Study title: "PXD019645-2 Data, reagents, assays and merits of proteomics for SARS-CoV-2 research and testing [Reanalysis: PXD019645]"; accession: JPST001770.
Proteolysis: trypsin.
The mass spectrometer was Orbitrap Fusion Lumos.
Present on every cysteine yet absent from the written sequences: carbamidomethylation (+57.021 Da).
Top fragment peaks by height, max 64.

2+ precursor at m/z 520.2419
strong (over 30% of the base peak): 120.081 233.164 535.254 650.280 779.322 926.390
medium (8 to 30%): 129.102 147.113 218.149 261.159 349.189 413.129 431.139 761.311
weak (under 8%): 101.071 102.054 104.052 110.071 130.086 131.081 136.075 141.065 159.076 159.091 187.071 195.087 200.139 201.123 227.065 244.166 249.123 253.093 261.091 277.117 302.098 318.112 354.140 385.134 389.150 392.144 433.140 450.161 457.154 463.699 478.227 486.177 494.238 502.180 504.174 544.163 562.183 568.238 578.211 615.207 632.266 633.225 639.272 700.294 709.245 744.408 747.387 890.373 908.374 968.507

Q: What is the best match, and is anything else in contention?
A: LFEDGEMAK [99%]

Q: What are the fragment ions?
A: [(102.054, "imm E"), (104.052, "imm M"), (120.081, "imm F"), (129.102, "y_1-H2O+"), (130.086, "y_1-NH3+"), (147.113, "y_1+"), (159.076, "int. GE-CO"), (187.071, "int. GE"), (200.139, "y_2-H2O+"), (201.123, "y_2-NH3+"), (218.149, "y_2+"), (233.164, "a_2+"), (249.123, "int. FE-CO"), (261.091, "int. EM"), (261.159, "b_2+"), (277.117, "int. FE"), (302.098, "int. EDG"), (318.112, "int. GEM"), (349.189, "y_3+"), (389.150, "int. GEMA"), (392.144, "int. FED"), (431.139, "int. EDGE"), (433.140, "int. DGEM"), (463.699, "y_8++"), (478.227, "y_4+"), (535.254, "y_5+"), (632.266, "y_6-H2O+"), (650.280, "y_6+"), (761.311, "y_7-H2O+"), (779.322, "y_7+"), (908.374, "y_8-H2O+"), (926.390, "y_8+")]

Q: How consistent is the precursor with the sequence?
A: The theoretical value, m/z 520.2419, yields a relative error of 0.0 ppm.

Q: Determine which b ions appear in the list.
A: b2.